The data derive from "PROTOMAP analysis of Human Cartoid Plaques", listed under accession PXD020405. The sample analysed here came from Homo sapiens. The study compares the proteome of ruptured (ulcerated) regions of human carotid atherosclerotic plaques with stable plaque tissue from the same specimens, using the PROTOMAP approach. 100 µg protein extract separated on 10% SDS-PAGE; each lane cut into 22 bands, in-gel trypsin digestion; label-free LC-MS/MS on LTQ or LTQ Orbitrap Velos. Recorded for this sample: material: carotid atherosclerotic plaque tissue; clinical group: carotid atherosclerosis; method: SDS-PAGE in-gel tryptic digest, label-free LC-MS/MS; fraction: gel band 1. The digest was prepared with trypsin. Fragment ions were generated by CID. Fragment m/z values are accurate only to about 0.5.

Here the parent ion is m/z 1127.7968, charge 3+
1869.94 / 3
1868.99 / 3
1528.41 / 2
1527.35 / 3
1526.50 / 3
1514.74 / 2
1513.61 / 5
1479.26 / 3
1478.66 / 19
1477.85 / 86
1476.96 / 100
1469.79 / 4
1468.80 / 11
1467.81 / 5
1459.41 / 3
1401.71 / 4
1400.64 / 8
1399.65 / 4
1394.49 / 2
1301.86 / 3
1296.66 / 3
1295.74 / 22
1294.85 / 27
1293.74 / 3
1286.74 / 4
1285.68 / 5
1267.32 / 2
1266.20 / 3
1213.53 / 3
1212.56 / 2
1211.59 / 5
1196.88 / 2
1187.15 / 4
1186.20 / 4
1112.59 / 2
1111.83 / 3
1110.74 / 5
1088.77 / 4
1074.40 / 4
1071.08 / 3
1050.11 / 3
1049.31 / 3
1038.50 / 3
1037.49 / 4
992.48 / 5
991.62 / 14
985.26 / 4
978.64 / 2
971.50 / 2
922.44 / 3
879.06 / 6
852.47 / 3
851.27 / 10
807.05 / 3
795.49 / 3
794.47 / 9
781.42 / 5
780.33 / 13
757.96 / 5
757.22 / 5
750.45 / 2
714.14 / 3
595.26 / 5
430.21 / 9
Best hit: DSQVPGPIGC[+57.0215]NC[+57.0215]DPQGSVSSQC[+71.0371]DAAGQC[+57.0215]QC[+57.0215]K (probable, 90%)
Formula: C130H209N43O53S5; Calculated monoisotopic mass: 3380.3584 Da; Precursor error: +3.0 ppm; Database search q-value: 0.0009; Taxon: Homo sapiens; Residues whose order the peaks leave open: D1-V4, P5-G6, P7-I8, G9-C10, N11-D13, P14-Q15, G16-S17, S20-Q21, G26-Q27, C28-K31
Fragment assignments: 430.21 [b4], 595.26 [y4], 780.33 [y6], 781.42 [y6 M+1], 794.47 [b8], 795.49 [b8 M+1], 807.05 [y14^2], 851.27 [y7], 879.06 [y16^2], 922.44 [y8], 978.64 [b19^2], 991.62 [y18^2], 1037.49 [y9], 1038.50 [y9 M+1], 1186.20 [y21^2], 1211.59 [y10], 1212.56 [y10 M+1], 1294.85 [y23^2], 1399.65 [y25^2], 1400.64 [b13], 1401.71 [b13 M+1], 1476.96 [y27^2], 1513.61 [y13], 1514.74 [y13 M+1]